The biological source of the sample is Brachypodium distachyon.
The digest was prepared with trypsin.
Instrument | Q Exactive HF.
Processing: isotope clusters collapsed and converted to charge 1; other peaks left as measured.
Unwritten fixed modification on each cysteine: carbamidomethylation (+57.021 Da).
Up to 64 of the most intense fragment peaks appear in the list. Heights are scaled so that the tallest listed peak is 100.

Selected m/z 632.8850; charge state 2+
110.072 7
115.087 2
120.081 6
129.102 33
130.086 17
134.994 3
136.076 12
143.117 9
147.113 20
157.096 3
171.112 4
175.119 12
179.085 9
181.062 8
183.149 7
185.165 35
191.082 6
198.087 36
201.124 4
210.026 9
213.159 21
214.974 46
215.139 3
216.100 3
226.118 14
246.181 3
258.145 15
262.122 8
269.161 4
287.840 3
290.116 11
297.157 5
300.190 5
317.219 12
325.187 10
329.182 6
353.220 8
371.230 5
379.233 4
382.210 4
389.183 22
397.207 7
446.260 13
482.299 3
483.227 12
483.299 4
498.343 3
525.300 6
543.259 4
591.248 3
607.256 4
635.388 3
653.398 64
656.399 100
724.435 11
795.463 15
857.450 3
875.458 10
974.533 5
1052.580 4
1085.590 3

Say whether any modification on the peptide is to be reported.
No.

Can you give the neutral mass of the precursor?
(m/z − 1.00728) × 2 = 1263.755 Da.

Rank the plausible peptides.
IVSAVAAPPALQK, 0.99

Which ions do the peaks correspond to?
147.11 -> y(1), 653.40 -> y(6), 724.44 -> y(7), 795.46 -> y(8), 483.30 -> y(10)^2+, 213.16 -> b(2), 300.19 -> b(3), 371.23 -> b(4), 129.10 -> y(1)-18, 130.09 -> y(1)-17, 258.15 -> y(2)-17, 353.22 -> b(4)-18, 185.17 -> a(2), 329.18 -> SAVA internal, 379.23 -> PPAL internal

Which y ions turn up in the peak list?
y1, y6, y7, y8 and y10.

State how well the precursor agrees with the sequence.
Calc. m/z 632.8848, error +0.3 ppm.

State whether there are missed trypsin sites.
Zero.